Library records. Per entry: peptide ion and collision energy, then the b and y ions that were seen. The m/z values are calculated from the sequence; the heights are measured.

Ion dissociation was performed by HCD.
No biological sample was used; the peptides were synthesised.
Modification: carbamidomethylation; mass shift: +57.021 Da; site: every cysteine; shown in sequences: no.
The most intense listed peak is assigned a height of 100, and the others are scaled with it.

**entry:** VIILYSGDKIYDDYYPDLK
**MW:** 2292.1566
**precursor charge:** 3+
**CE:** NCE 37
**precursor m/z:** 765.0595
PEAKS
m_z 147.113, h 28, ion y1
m_z 213.160, h 100, ion b2
m_z 260.197, h 63, ion y2
m_z 326.244, h 27, ion b3
m_z 375.224, h 9, ion y3
m_z 439.328, h 4, ion b4
m_z 472.277, h 95, ion y4
m_z 635.340, h 15, ion y5
m_z 798.403, h 10, ion y6
m_z 846.394, h 3, ion y14++
m_z 913.430, h 7, ion y7
m_z 927.925, h 4, ion y15++
m_z 1028.457, h 6, ion y8
m_z 1191.520, h 15, ion y9
m_z 1304.604, h 9, ion y10
$$$$

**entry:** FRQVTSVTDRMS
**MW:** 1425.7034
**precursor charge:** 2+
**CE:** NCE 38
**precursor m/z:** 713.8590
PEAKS
m_z 106.050, h 7, ion y1
m_z 237.090, h 13, ion y2
m_z 304.177, h 49, ion b2
m_z 393.191, h 100, ion y3
m_z 398.187, h 10, ion y7++
m_z 432.235, h 14, ion b3
m_z 531.304, h 14, ion b4
m_z 595.817, h 64, ion b10++
m_z 609.266, h 24, ion y5
m_z 640.325, h 17, ion y11++
m_z 708.334, h 10, ion y6
m_z 719.383, h 27, ion b6
m_z 795.367, h 30, ion y7
m_z 818.452, h 36, ion b7
m_z 896.414, h 71, ion y8
m_z 919.500, h 9, ion b8
m_z 995.483, h 36, ion y9
m_z 1034.526, h 67, ion b9
m_z 1123.541, h 48, ion y10
$$$$

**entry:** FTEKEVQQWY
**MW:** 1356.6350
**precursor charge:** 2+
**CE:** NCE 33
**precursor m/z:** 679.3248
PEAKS
m_z 182.081, h 83, ion y1
m_z 249.123, h 43, ion b2
m_z 368.160, h 56, ion y2
m_z 378.166, h 15, ion b3
m_z 431.719, h 22, ion b7++
m_z 495.748, h 9, ion b8++
m_z 496.219, h 5, ion y3
m_z 506.261, h 25, ion b4
m_z 588.788, h 12, ion b9++
m_z 635.304, h 81, ion b5
m_z 734.372, h 88, ion b6
m_z 862.430, h 89, ion b7
m_z 980.484, h 7, ion y7
m_z 990.489, h 100, ion b8
m_z 1109.526, h 8, ion y8
m_z 1210.574, h 5, ion y9
$$$$

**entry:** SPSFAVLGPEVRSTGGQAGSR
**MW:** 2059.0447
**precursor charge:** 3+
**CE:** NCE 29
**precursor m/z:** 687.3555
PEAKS
m_z 175.119, h 4, ion y1
m_z 185.092, h 14, ion b2
m_z 262.151, h 1, ion y2
m_z 272.124, h 7, ion b3
m_z 419.193, h 5, ion b4
m_z 488.750, h 2, ion y10++
m_z 490.230, h 11, ion b5
m_z 538.284, h 8, ion y11++
m_z 575.290, h 1, ion y6
m_z 589.298, h 13, ion b6
m_z 620.838, h 1, ion b12++
m_z 632.311, h 1, ion y7
m_z 651.331, h 21, ion y13++
m_z 679.842, h 100, ion y14++
m_z 702.382, h 8, ion b7
m_z 736.384, h 65, ion y15++
m_z 759.404, h 3, ion b8
m_z 785.918, h 44, ion y16++
m_z 821.437, h 53, ion y17++
m_z 894.971, h 18, ion y18++
m_z 938.487, h 25, ion y19++
$$$$

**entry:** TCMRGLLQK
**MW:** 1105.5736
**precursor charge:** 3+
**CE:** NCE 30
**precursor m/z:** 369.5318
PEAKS
m_z 147.113, h 94, ion y1
m_z 194.631, h 4, ion y3++
m_z 262.086, h 12, ion b2
m_z 275.171, h 15, ion y2
m_z 357.735, h 13, ion y6++
m_z 388.255, h 27, ion y3
m_z 423.255, h 90, ion y7++
m_z 503.270, h 100, ion y8++
m_z 558.361, h 10, ion y5
m_z 606.249, h 3, ion b5
m_z 719.333, h 23, ion b6
m_z 832.417, h 32, ion b7
$$$$

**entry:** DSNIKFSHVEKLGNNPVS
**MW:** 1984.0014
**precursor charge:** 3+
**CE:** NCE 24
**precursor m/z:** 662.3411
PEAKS
m_z 106.050, h 4, ion y1
m_z 203.066, h 4, ion b2
m_z 302.171, h 46, ion y3
m_z 317.109, h 10, ion b3
m_z 416.214, h 3, ion y4
m_z 430.193, h 7, ion b4
m_z 465.227, h 36, ion b8++
m_z 514.762, h 18, ion b9++
m_z 528.788, h 3, ion y10++
m_z 579.283, h 33, ion b10++
m_z 597.317, h 3, ion y11++
m_z 643.330, h 13, ion b11++
m_z 699.872, h 6, ion b12++
m_z 700.362, h 7, ion y7
m_z 705.357, h 4, ion b6
m_z 714.367, h 6, ion y13++
m_z 728.383, h 4, ion b13++
m_z 778.415, h 16, ion y14++
m_z 785.405, h 17, ion b14++
m_z 828.457, h 6, ion y8
m_z 842.426, h 100, ion b15++
m_z 891.979, h 7, ion y16++
m_z 929.448, h 7, ion b8
m_z 940.487, h 5, ion b17++
m_z 957.500, h 13, ion y9
m_z 1056.568, h 7, ion y10
m_z 1280.659, h 2, ion y12
$$$$

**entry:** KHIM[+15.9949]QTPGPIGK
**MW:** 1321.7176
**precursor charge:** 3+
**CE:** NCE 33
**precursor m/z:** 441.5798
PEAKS
m_z 147.113, h 5, ion y1
m_z 159.113, h 1, ion y3++
m_z 204.134, h 24, ion y2
m_z 207.639, h 3, ion y4++
m_z 263.644, h 3, ion b4++
m_z 266.161, h 8, ion b2
m_z 284.676, h 20, ion y6++
m_z 317.218, h 4, ion y3
m_z 327.673, h 3, ion b5++
m_z 335.200, h 1, ion y7++
m_z 378.197, h 4, ion b6++
m_z 379.245, h 9, ion b3
m_z 414.271, h 22, ion y4
m_z 455.234, h 2, ion b8++
m_z 471.293, h 30, ion y5
m_z 526.281, h 5, ion b4
m_z 560.303, h 1, ion b10++
m_z 568.345, h 100, ion y6
m_z 588.813, h 2, ion b11++
m_z 654.339, h 5, ion b5
m_z 669.393, h 4, ion y7
m_z 755.387, h 3, ion b6
m_z 797.452, h 1, ion y8
m_z 909.461, h 3, ion b8
$$$$

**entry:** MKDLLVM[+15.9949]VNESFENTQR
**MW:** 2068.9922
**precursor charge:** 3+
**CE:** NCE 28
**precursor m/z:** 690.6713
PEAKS
m_z 175.119, h 17, ion y1
m_z 260.143, h 10, ion b2
m_z 303.178, h 9, ion y2
m_z 350.707, h 2, ion b6++
m_z 375.170, h 12, ion b3
m_z 397.693, h 9, ion y6++
m_z 404.225, h 15, ion y3
m_z 424.224, h 16, ion b7++
m_z 441.209, h 5, ion y7++
m_z 488.254, h 13, ion b4
m_z 518.268, h 64, ion y4
m_z 530.780, h 6, ion b9++
m_z 595.301, h 15, ion b10++
m_z 601.338, h 28, ion b5
m_z 612.286, h 2, ion y10++
m_z 638.817, h 3, ion b11++
m_z 647.311, h 92, ion y5
m_z 685.804, h 11, ion y11++
m_z 700.406, h 55, ion b6
m_z 735.338, h 5, ion y12++
m_z 794.379, h 88, ion y6
m_z 847.442, h 34, ion b7
m_z 848.422, h 17, ion y14++
m_z 881.411, h 100, ion y7
m_z 946.510, h 13, ion b8
m_z 969.983, h 3, ion y16++
m_z 1010.454, h 42, ion y8
m_z 1060.553, h 7, ion b9
m_z 1124.497, h 46, ion y9
m_z 1189.596, h 7, ion b10
m_z 1223.565, h 20, ion y10
m_z 1276.628, h 2, ion b11
m_z 1370.600, h 2, ion y11
$$$$

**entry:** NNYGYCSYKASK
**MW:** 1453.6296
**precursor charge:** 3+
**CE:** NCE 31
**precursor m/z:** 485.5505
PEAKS
m_z 147.113, h 15, ion y1
m_z 217.142, h 1, ion y4++
m_z 229.093, h 29, ion b2
m_z 234.145, h 13, ion y2
m_z 298.674, h 2, ion y5++
m_z 305.182, h 20, ion y3
m_z 342.190, h 6, ion y6++
m_z 392.156, h 6, ion b3
m_z 422.205, h 52, ion y7++
m_z 433.277, h 13, ion y4
m_z 449.178, h 1, ion b4
m_z 503.737, h 50, ion y8++
m_z 532.247, h 100, ion y9++
m_z 596.340, h 13, ion y5
m_z 612.241, h 1, ion b5
m_z 613.779, h 40, ion y10++
m_z 670.801, h 5, ion y11++
m_z 683.372, h 43, ion y6
m_z 843.403, h 41, ion y7
m_z 1006.466, h 6, ion y8
m_z 1063.488, h 12, ion y9
$$$$

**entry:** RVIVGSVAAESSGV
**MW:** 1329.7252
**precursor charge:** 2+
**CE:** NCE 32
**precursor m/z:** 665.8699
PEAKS
m_z 118.086, h 20, ion y1
m_z 175.108, h 46, ion y2
m_z 256.177, h 2, ion b2
m_z 262.140, h 33, ion y3
m_z 349.172, h 23, ion y4
m_z 356.229, h 23, ion b7++
m_z 369.261, h 16, ion b3
m_z 391.748, h 94, ion b8++
m_z 427.266, h 40, ion b9++
m_z 468.329, h 21, ion b4
m_z 478.214, h 5, ion y5
m_z 491.788, h 14, ion b10++
m_z 525.351, h 4, ion b5
m_z 535.304, h 6, ion b11++
m_z 549.251, h 6, ion y6
m_z 612.383, h 21, ion b6
m_z 620.289, h 3, ion y7
m_z 711.451, h 78, ion b7
m_z 782.488, h 100, ion b8
m_z 853.525, h 87, ion b9
m_z 982.568, h 99, ion b10
m_z 1069.600, h 38, ion b11
m_z 1156.632, h 16, ion b12
m_z 1213.654, h 13, ion b13
$$$$